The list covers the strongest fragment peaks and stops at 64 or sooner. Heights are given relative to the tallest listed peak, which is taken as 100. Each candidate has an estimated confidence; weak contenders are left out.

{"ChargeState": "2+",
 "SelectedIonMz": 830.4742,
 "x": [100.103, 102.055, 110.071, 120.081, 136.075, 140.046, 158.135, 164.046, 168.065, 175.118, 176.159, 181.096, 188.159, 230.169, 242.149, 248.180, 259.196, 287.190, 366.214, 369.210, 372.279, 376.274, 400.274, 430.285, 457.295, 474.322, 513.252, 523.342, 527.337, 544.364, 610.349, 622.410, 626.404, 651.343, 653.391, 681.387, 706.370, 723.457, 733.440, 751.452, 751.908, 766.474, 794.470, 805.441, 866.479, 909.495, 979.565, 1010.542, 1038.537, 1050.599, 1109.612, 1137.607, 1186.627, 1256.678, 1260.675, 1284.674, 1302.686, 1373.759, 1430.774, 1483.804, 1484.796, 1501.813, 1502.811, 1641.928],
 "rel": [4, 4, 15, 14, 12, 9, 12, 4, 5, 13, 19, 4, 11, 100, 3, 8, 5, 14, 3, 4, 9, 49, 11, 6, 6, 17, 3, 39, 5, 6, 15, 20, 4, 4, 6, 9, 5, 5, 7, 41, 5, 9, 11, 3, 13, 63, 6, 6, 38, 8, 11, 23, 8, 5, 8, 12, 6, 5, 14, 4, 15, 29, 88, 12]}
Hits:
1. (tmt)-GLGH(ox)ALDEVFK(tmt) - 90%
Mods: a TMT 6/10/11-plex tag on the N-terminus, oxidation on H4 and a TMT 6/10/11-plex tag on K11 | Monoisotopic mass: 1658.9398 Da | Precursor mass error: -3.6 ppm | Matched intensity: 63% | Cleavages seen: 10 of 10 | Taxon: Nematostella vectensis | Precursor neutral mass: 1658.934 Da | Order not fixed by the main ion series: none
Fragment annotation:
230.169	cleaved tag
909.495	b7
376.274	y1
751.452	y4
523.342	y2
1038.537	b8
1137.607	b9
622.410	y3
110.071	imm H
610.349	b4
287.190	b1
120.081	imm F
866.479	y5
1284.674	b10
400.274	b2
1109.612	a9
794.470	b6
681.387	b5
766.474	a6
372.279	a2
1050.599	y7
1186.627	y8-NH3
1260.675	y9
733.440	y4-H2O
457.295	b3
1010.542	a8
653.391	a5
979.565	y6
1256.678	a10
259.196	a1
1373.759	y10
102.055	imm E

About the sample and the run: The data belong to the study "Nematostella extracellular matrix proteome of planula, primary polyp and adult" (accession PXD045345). The sample analysed here came from Nematostella vectensis. Sample conditions: material: decellularized mesoglea (extracellular matrix). The proteins underwent trypsin digestion. Analysis was carried out on Q Exactive.